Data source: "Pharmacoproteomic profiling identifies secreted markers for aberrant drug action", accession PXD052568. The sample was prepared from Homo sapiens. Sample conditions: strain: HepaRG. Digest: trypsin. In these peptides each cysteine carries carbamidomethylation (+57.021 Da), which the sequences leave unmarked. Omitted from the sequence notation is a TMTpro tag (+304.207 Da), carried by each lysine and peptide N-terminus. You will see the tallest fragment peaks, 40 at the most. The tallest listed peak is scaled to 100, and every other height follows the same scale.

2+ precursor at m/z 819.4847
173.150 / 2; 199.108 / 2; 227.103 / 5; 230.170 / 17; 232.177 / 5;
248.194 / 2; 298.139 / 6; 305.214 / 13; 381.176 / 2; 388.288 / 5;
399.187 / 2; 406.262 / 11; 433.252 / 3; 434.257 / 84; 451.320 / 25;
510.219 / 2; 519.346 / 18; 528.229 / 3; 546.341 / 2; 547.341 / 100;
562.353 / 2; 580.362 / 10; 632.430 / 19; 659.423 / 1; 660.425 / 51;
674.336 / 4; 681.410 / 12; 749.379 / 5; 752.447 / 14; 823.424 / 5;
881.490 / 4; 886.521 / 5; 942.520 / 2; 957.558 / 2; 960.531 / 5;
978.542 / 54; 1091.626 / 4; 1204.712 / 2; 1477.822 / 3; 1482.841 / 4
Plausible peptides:
- ELIPEATEK (99%)
Modifications: only the fixed ones; Formula: C61[13C]14H126N12[15N]4O23; Theoretical neutral mass: 1636.9533 Da; Precursor error: +1.0 ppm; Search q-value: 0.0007; Source protein: Liver carboxylesterase 1 (CES1, P23141); Species: Homo sapiens; Observed mass: 1636.955 Da
Ion assignments:
- 199.11: internal-PE-CO
- 227.10: internal-PE
- 298.14: internal-PEA
- 305.21: whole tag
- 399.19: internal-PEAT
- 406.26: a1
- 434.26: b1
- 451.32: y1
- 519.35: a2
- 528.23: internal-PEATE
- 547.34: b2
- 562.35: y2-H2O
- 580.36: y2
- 632.43: a3
- 660.43: b3
- 681.41: y3
- 752.45: y4
- 881.49: y5
- 886.52: b5
- 957.56: b6
- 960.53: y6-H2O
- 978.54: y6
- 1091.63: y7
- 1204.71: y8